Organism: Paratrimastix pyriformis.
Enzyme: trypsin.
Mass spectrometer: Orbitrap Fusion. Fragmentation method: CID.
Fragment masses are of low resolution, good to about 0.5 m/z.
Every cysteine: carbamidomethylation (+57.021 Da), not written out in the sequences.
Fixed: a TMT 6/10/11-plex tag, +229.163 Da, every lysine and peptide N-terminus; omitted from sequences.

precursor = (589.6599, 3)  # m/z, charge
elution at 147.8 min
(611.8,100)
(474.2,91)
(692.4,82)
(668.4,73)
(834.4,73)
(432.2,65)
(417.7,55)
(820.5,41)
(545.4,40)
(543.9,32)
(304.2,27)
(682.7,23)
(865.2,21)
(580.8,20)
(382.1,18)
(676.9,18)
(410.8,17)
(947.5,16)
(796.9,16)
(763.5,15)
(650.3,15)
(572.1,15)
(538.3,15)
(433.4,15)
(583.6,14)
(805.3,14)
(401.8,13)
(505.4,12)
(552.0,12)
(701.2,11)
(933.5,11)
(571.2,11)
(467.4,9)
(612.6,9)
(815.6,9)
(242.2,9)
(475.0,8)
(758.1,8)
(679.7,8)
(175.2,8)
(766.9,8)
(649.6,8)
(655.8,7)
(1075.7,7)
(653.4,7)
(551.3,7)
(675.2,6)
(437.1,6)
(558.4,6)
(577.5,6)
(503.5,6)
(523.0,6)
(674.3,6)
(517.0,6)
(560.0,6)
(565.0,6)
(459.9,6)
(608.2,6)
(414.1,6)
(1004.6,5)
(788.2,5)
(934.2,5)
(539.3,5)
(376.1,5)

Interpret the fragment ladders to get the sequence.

A neutral mass of 1765.958 Da follows from the precursor at m/z 589.6599 with charge 3+.

y ions: C-terminus first, starting mass water plus a proton (19.018):
y1 175.2: +156.2 = R
y2 304.2: +129.0 = E
y3 432.2: +128.0 = Q
y4 545.4: +113.2 = L/I
y5 692.4: +147.0 = F
y6 820.5: +128.1 = Q
y7 933.5: +113.0 = L/I
y8 1004.6: +71.1 = A
MH+ - last y ion: 762.4 = a gap (residues unknown)

b series | from N-terminus | start H+ (1.007):
b 650.3: +649.3 = a gap (residues unknown)
b 763.5: +113.2 = L/I
b 834.4: +70.9 = A
b 947.5: +113.1 = L/I
b 1075.7: +128.2 = Q

What the steps support is <649.3>LALQFLQER; they leave the rest open. Read L as L or I.

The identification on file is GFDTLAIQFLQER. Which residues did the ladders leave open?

649.3 Da is (tmt)-GFDT, whose residues add up to 649.327.
The peptide's calculated mass is 1765.957 Da.

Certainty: confident
What each peak is: 175.2 = y1+, 304.2 = y2+, 401.8 = y6-H2O++, 410.8 = y6++, 417.7 = b6++, 432.2 = y3+, 467.4 = y7++, 474.2 = b7++, 538.3 = b8++, 545.4 = y4+, 611.8 = b9++, 650.3 = b4+, 668.4 = b10++, 674.3 = y5-H2O+, 692.4 = y5+, 763.5 = b5+, 788.2 = b12-H2O++, 796.9 = b12++, 820.5 = y6+, 834.4 = b6+, 933.5 = y7+, 947.5 = b7+, 1004.6 = y8+, 1075.7 = b8+